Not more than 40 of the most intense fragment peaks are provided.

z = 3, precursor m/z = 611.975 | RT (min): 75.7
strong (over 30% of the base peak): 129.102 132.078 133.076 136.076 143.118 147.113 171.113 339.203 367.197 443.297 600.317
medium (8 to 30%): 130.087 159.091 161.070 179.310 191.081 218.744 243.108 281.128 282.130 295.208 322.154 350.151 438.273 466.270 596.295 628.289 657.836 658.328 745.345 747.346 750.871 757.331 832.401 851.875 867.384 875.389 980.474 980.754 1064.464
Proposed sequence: AVYWDPETGKEDPAKK
Match confidence: 90%
Competing matches: none
Mods: none
Chemical formula: C83H124N20O27
Share of listed intensity explained: 51%
Cleavages seen: 6 of 15
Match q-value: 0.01
Protein's organism: Physcomitrium patens
Observed mass: 1832.903 Da
Marked peaks: 129.10 [y1-H2O] | 130.09 [y1-NH3] | 136.08 [imm. Y] | 143.12 [a2] | 147.11 [y1] | 159.09 [imm. W] | 171.11 [b2] | 322.15 [YW-CO internal] | 350.15 [YW internal] | 443.30 [y4] | 600.32 [y11++] | 657.84 [y12++] | 750.87 [y13++] | 832.40 [y14++]

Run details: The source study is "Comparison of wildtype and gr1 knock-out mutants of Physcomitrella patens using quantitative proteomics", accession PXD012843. This sample is of Physcomitrium patens origin. The sample: material: protonema; treatment: high light; time: 1 h; mixed genotypes: wild type background (plastid roGFP2 sensor line) and gr1 knockout. Digested with trypsin. These are HCD spectra acquired on Q Exactive.